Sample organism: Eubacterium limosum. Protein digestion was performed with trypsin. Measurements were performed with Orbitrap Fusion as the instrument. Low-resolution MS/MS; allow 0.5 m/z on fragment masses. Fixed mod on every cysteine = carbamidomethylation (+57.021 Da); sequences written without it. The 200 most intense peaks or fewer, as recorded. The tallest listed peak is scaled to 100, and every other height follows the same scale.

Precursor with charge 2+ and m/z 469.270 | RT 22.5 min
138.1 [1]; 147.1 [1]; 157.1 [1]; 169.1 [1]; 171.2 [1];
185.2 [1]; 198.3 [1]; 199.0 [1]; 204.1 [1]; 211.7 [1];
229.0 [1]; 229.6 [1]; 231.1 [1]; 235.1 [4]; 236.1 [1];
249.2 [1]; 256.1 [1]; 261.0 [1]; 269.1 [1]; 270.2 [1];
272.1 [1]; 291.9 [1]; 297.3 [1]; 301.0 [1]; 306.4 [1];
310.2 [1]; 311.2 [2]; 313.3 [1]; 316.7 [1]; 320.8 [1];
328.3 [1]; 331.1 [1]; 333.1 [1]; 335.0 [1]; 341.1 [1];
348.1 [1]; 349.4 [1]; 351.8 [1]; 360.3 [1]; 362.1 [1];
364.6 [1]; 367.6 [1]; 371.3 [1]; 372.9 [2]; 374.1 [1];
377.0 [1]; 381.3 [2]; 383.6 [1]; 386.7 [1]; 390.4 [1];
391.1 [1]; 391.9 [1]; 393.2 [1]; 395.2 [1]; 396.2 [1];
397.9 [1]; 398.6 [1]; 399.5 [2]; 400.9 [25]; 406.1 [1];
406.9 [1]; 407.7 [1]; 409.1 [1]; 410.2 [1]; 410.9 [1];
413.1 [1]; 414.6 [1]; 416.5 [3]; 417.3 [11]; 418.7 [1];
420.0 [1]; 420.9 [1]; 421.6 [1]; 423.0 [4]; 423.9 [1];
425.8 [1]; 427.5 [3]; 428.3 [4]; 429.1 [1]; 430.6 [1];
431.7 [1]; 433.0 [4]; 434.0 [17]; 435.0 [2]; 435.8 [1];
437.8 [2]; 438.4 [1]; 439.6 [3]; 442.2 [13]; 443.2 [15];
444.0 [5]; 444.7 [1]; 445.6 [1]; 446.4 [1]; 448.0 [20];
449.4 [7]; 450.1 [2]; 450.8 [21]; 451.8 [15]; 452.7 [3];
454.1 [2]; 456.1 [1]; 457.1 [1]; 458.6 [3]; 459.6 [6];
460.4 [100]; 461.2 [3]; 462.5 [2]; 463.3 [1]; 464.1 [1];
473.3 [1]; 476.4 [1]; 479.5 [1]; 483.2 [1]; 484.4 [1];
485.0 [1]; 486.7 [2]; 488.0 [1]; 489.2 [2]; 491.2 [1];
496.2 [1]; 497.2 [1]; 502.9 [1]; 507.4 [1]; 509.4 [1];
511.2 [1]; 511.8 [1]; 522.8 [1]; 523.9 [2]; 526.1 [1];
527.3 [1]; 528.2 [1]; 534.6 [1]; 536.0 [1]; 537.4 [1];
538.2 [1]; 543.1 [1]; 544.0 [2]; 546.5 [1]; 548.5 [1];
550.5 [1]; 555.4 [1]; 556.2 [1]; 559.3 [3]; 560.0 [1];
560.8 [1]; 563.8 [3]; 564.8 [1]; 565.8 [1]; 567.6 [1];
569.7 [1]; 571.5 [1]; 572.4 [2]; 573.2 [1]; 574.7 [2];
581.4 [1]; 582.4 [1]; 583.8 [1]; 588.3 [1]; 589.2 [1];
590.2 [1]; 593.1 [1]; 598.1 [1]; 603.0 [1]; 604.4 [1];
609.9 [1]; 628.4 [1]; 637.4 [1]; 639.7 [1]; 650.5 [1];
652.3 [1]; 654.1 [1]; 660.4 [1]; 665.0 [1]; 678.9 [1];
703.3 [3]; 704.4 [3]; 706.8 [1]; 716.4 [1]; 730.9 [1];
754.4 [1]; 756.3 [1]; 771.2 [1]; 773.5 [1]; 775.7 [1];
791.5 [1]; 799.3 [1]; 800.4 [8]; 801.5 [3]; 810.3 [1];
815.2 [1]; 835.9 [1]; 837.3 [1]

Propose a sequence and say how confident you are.
HPMVVLGGK
Match confidence: 0.90

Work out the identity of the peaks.
235.1	b2
400.9	y8^2
460.4	parent-18^2
703.3	y7
800.4	y8
801.5	y8+i

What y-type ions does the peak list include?
y7 and y8.

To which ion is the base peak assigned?
m/z: 460.4 | Ion: parent-18^2 | Description: the whole peptide after loss of water